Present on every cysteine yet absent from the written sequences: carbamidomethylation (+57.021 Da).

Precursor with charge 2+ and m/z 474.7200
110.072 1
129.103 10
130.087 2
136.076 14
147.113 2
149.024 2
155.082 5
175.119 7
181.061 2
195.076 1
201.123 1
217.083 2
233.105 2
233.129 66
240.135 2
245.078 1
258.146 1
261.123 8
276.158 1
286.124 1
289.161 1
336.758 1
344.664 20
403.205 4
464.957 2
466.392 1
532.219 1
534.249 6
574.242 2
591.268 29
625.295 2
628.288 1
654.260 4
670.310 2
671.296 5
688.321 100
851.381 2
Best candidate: PYPGMNNR (99%)
Modifications: none; Calculated mass: 947.4283 Da; Error: -3.0 ppm; Protein: Tyrosine-protein kinase Fyn (FYN, P06241); Location: 466-473; Protein's organism: Homo sapiens; Neutral mass: 947.425 Da; Order taken from the database: none
Peak labels: 175.119 (y1), 289.161 (y2), 403.205 (y3), 534.249 (y4), 591.268 (y5), 688.321 (y6), 344.664 (y6++), 851.381 (y7), 261.123 (b2), 574.242 (y5-NH3), 671.296 (y6-NH3), 233.129 (a2), 155.082 (int. PG), 286.124 (int. PGM), 136.076 (immonium Y)

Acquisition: The analysed material came from Homo sapiens. Acquired with HCD fragmentation.